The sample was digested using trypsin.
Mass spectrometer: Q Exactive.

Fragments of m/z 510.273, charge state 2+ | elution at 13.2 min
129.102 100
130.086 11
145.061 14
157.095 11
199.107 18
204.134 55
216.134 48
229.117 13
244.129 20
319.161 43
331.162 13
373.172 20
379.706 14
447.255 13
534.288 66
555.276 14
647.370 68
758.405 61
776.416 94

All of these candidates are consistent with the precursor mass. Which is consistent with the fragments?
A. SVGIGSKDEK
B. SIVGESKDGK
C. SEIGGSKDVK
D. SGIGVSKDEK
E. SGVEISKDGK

Answer: E (SGVEISKDGK).

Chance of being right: 99%
Peak labels: 204.134 -> y2 | 319.161 -> y3 | 447.255 -> y4 | 534.288 -> y5 | 647.370 -> y6 | 776.416 -> y7 | 145.061 -> b2 | 244.129 -> b3 | 373.172 -> b4 | 129.102 -> y1-H2O | 130.086 -> y1-NH3 | 758.405 -> y7-H2O | 379.706 -> y7-H2O++ | 555.276 -> b6-H2O | 216.134 -> a3 | 157.095 -> int. GV | 229.117 -> int. VE | 331.162 -> int. SKD